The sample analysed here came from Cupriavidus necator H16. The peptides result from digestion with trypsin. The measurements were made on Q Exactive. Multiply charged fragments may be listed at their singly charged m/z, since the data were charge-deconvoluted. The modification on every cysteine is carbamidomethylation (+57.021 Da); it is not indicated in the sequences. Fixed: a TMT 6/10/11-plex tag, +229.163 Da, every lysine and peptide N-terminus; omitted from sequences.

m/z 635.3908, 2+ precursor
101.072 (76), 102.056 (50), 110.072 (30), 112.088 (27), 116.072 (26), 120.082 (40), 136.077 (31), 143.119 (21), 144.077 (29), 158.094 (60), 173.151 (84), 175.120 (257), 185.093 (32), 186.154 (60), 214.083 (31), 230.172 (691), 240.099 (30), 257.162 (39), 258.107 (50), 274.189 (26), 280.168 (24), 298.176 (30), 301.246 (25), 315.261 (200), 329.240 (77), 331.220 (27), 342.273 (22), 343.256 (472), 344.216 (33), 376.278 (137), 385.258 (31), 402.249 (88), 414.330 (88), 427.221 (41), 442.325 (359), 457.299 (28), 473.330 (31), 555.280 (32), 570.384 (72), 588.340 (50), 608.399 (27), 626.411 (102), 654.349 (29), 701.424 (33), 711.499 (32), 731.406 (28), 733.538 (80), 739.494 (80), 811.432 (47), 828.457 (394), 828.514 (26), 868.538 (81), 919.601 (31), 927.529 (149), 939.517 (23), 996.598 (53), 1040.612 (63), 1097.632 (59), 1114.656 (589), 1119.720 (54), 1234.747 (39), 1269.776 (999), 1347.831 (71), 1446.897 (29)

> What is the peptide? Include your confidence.
LVPSIEQVR (prob. 99%)

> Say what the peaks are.
101.072 = immonium Q, 102.056 = immonium E, 112.088 = immonium R-NH3, 158.094 = y1-NH3, 175.120 = y1, 230.172 = whole tag, 257.162 = y2-NH3, 274.189 = y2, 280.168 = internal PSI-H2O, 298.176 = internal PSI, 315.261 = a1, 343.256 = b1, 402.249 = y3, 414.330 = a2, 427.221 = internal PSIE, 442.325 = b2, 555.280 = internal PSIEQ, 608.399 = b4-H2O, 626.411 = b4, 654.349 = internal PSIEQV, 711.499 = a5, 731.406 = y6, 739.494 = b5, 811.432 = y7-NH3, 828.457 = y7, 868.538 = b6, 927.529 = y8, 996.598 = b7, 1269.776 = parent